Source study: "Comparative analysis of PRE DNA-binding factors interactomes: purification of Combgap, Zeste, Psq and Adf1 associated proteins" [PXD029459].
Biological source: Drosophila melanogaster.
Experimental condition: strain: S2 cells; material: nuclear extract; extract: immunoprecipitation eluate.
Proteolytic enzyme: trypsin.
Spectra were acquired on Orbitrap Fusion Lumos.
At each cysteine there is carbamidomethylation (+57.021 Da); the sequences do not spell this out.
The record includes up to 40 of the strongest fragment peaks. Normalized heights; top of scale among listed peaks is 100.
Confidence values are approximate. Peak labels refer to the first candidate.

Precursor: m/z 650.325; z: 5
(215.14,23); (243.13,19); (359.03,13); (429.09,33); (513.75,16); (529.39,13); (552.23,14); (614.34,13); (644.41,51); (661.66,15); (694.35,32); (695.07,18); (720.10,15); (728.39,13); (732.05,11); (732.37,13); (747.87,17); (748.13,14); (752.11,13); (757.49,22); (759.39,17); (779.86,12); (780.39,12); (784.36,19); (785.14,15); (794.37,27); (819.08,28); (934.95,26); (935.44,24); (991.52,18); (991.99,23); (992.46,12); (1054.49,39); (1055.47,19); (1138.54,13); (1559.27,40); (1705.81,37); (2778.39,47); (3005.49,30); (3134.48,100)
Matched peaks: a2 = 215.14, b2 = 243.13, y4 = 529.39, y5 = 644.41, y17+++ = 694.35, y18+++ = 732.05, y6 = 757.49, b7 = 794.37, y15++ = 934.95, b9 = 1054.49, y26-NH3++ = 1559.27, y14 = 1705.81, y25 = 3005.49, y26 = 3134.48
Top hit: LEEVHADPYIVIYHDAMYDSEIDLIKR
Posterior probability: 0.90
Chemical formula: C147H223N35O46S
Calculated monoisotopic mass: 3246.5907 Da
Explained intensity: 50%
Backbone bonds with an ion: 10 of 26
Protein match: procollagen-proline 4-dioxygenase (PH4alphaEFB, Q9VA69)
Species: Drosophila melanogaster